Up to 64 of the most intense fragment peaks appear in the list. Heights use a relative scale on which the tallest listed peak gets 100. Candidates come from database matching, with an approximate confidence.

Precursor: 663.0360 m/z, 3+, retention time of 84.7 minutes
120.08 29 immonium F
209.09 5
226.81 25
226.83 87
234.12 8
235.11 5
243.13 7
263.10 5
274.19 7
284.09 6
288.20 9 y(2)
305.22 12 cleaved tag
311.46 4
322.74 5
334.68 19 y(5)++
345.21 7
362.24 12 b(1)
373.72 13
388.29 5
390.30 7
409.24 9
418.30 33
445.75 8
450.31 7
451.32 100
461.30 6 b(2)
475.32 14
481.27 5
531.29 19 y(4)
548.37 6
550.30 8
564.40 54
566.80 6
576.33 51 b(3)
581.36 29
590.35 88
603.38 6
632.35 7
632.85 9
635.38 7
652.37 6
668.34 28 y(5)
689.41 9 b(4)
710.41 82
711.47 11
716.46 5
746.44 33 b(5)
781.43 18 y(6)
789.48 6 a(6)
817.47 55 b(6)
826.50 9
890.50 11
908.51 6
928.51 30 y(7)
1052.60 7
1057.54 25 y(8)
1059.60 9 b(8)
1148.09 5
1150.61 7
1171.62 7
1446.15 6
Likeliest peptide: [TMTpro]-GVDIGAIEFIHNELR, very strong
Formula: C83[13C]7H144N22[15N]2O26 | Monoisotopic mass: 1986.0859 Da | Matched intensity: 33% | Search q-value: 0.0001 | Protein: Sugar ABC transporter, ATP-binding protein (rbsA, Q6MQM1) | Organism: Bdellovibrio bacteriovorus

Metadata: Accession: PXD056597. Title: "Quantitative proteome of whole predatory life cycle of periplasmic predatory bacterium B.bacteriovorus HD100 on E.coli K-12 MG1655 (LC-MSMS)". This one is from Bdellovibrio bacteriovorus HD100. Recorded for this sample: strain: HD100 and K-12 MG1655; material: cell pellet; genotype: wild type; medium: Ca/HEPES buffer. Protein digestion was performed with trypsin. For these measurements the instrument was Orbitrap Fusion Lumos.